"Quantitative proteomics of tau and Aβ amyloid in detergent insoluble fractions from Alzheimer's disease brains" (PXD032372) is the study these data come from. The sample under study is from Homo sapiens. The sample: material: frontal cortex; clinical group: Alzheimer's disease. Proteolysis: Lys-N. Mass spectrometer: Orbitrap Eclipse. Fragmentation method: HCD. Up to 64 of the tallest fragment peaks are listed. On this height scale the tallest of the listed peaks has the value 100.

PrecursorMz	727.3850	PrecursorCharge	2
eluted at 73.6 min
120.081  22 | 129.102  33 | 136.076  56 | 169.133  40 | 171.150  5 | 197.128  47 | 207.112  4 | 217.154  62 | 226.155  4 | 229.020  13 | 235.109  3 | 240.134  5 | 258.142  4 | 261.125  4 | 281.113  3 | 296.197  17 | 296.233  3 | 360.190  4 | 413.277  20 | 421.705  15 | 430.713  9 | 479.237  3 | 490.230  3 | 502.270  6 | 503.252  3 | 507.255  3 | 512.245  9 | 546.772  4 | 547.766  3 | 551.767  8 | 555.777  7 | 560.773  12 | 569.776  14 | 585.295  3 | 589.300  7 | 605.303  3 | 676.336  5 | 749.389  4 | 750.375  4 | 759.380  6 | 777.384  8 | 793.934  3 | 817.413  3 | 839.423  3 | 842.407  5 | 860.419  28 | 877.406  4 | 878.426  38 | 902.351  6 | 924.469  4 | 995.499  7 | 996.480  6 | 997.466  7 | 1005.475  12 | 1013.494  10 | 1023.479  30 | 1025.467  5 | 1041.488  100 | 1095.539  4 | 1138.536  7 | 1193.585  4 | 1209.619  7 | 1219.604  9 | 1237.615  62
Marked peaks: 217.154 y2 +VV, 413.277 y4 +PV, 258.142 b2 +KE, 502.270 b4 +ML, 589.300 b5 +S, 676.336 b6 +S, 777.384 b7 +T, 878.426 b8 +T, 1041.488 b9 +Y, 1138.536 b10 +P, 569.776 b10++, 1237.615 b11 +V, 240.134 b2-H2O, 759.380 b7-H2O, 860.419 b8-H2O, 430.713 b8-H2O++, 1023.479 b9-H2O, 512.245 b9-H2O++, 560.773 b10-H2O++, 1219.604 b11-H2O, 749.389 a7, 1013.494 a9, 1209.619 a11, 169.133 internal-PV-CO, 197.128 internal-PV, 261.125 internal-YP, 296.197 internal-PVV, 360.190 internal-YPV, 136.076 imm Y
Likeliest peptide: KEMLSSTTYPVVV (99%)
Formula: C65H108N14O21S
Error: +1.4 ppm
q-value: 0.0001
Observed mass: 1452.755 Da
Residues whose order the peaks leave open: K1-E2, M3-L4